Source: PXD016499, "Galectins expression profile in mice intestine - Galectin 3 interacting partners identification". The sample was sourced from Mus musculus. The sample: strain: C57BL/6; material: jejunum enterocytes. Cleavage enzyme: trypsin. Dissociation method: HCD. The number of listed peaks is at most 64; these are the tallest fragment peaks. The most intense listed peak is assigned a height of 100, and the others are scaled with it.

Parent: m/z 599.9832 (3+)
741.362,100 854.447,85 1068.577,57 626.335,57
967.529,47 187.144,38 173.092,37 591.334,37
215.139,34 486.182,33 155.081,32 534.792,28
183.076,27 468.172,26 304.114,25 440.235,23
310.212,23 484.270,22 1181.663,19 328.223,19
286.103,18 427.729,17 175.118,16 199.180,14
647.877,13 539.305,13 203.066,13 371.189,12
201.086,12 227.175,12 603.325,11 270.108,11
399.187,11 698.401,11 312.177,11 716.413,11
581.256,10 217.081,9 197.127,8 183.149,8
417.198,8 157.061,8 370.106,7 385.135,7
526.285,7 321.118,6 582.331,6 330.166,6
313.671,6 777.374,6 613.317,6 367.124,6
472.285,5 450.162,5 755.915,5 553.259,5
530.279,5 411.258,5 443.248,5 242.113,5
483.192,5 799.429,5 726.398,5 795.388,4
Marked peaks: 175.118 y1 | 312.177 y2 | 440.235 y3 | 539.305 y4 | 626.335 y5 | 313.671 y5++ | 741.362 y6 | 371.189 y6++ | 854.447 y7 | 427.729 y7++ | 967.529 y8 | 484.270 y8++ | 1068.577 y9 | 534.792 y9++ | 1181.663 y10 | 591.334 y10++ | 647.877 y11++ | 698.401 y12++ | 755.915 y13++ | 799.429 y14++ | 201.086 b2 | 582.331 y10-H2O++ | 183.076 b2-H2O | 270.108 b3-H2O | 385.135 b4-H2O | 486.182 b5-H2O | 173.092 a2 | 187.144 int TL-CO | 197.127 int TL-H2O | 199.180 int LL-CO | 203.066 int SD | 215.139 int TL | 217.081 int DT | 227.175 int LL | 286.103 int SDT-H2O | 304.114 int SDT | 310.212 int TLL-H2O | 328.223 int TLL | 330.166 int DTL | 417.198 int SDTL | 443.248 int DTLL
What it could be:
- EASDTLLTLLDSVQHR, probability 99%
Precursor mass error: +0.5 ppm; Share of listed intensity explained: 83%; Bonds covered: 14 of 15; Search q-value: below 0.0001; Protein match: GTPase IMAP family member GIMD1 (Gimd1, E9PW74); Protein positions: 165-180; Protein's organism: Mus musculus; Measured neutral mass: 1796.928 Da; Order taken from the database: E1-A2